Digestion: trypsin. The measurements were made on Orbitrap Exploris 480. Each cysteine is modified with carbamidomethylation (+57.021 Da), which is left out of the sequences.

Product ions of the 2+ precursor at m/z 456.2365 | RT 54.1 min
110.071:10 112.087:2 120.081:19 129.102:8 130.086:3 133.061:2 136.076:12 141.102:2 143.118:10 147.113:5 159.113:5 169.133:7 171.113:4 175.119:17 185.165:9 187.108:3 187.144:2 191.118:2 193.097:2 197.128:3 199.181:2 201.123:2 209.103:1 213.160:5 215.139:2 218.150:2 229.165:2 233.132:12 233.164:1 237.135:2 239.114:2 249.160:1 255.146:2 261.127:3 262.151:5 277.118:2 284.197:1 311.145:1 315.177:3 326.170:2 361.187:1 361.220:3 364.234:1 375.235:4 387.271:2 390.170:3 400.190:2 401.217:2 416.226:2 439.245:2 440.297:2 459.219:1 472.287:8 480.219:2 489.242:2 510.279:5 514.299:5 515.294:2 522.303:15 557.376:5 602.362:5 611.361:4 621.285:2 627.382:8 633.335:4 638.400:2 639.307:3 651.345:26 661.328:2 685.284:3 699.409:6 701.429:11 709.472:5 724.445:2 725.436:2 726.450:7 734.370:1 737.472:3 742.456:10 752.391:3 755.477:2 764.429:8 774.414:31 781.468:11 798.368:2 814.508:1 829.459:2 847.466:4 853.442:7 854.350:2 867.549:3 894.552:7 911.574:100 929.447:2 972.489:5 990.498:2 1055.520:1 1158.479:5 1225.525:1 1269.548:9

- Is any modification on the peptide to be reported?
  Yes. To report: oxidation on M1.

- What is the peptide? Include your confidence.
  * M(ox)LEFISR	secure, 99%

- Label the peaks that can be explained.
  112.087 = imm R-NH3, 120.081 = imm F, 175.119 = y1, 197.128 = b2-CH4SO, 233.132 = a2, 261.127 = b2, 262.151 = y2, 326.170 = b3-CH4SO, 375.235 = y3, 390.170 = b3, 522.303 = y4, 633.335 = y5-H2O, 651.345 = y5, 764.429 = y6

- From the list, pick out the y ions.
  y1, y2, y3, y4, y5 and y6.

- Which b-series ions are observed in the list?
  b2 and b3.

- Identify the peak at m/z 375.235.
  Assignment for m/z 375.235: y3, i.e. the last 3 residues (ISR), charge 1+.

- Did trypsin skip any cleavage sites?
  No.